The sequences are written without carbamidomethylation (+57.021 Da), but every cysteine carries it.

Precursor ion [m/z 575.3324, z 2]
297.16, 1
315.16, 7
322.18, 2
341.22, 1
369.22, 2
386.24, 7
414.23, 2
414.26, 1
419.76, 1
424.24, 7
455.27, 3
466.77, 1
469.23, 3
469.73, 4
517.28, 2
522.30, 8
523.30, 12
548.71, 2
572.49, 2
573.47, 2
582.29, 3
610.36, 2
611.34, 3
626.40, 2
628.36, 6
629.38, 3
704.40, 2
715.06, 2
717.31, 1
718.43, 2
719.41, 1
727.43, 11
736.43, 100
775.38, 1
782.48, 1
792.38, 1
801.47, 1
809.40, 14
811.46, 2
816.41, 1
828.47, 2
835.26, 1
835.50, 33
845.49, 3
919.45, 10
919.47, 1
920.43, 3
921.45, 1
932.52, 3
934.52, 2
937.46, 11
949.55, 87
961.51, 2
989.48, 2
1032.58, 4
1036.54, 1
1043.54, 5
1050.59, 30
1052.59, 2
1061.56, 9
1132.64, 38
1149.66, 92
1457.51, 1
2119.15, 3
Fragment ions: b3-H2O = 297.16 | b3 = 315.16 | y2 = 322.18 | a4 = 386.24 | b4 = 414.23 | y7-NH3²⁺ = 466.77 | y8-NH3²⁺ = 517.28 | y4 = 522.30 | b5-H2O = 610.36 | b5-NH3 = 611.34 | b5 = 628.36 | y5-H2O = 718.43 | y5-NH3 = 719.41 | b6 = 727.43 | y5 = 736.43 | b7-NH3 = 811.46 | b7 = 828.47 | y6 = 835.50 | y7-NH3 = 932.52 | y7 = 949.55 | y8-H2O = 1032.58 | y8 = 1050.59 | precursor = 1149.66
Suggested sequence: VTNVK[hydroxyisobutyryl]VTFR
Certainty: 90%
PTMs: hydroxyisobutyrylation on K5
Molecular formula: C52H88N14O15
Theoretical neutral mass: 1148.6554 Da
Intensity explained: 70%
Bonds covered: 7 of 8
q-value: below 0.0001
Taxon: Mus musculus

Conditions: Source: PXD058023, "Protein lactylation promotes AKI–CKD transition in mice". This one is from Mus musculus. Enzymatic digestion was performed using trypsin. Run on timsTOF Pro. Fragment m/z values are singly charged equivalents where a charge could be assigned, and as recorded otherwise.